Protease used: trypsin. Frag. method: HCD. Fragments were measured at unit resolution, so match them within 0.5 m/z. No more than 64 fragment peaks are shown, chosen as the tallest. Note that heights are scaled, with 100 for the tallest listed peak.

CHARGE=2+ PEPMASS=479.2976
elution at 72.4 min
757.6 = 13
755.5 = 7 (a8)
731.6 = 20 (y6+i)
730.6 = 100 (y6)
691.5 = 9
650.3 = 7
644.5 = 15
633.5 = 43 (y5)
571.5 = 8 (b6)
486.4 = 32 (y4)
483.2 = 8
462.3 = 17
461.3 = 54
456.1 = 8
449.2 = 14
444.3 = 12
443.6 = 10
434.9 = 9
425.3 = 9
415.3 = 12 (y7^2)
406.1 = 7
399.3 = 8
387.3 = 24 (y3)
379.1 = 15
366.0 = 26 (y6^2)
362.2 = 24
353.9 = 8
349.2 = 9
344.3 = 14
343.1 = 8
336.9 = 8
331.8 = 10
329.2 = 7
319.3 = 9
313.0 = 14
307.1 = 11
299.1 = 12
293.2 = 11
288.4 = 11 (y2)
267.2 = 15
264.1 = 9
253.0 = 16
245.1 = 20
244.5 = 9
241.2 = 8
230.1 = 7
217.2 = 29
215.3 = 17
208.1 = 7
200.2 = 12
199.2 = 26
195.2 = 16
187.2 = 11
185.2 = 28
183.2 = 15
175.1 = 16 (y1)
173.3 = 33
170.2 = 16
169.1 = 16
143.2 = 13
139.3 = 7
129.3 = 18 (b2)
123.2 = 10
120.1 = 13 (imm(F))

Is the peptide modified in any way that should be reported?
No, none to report.

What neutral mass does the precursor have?
Neutral mass: 956.581 Da; formula: (m/z − 1.00728) × 2.

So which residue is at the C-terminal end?
R (arginine).

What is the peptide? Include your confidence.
{"AGVPFVVIR": 0.99}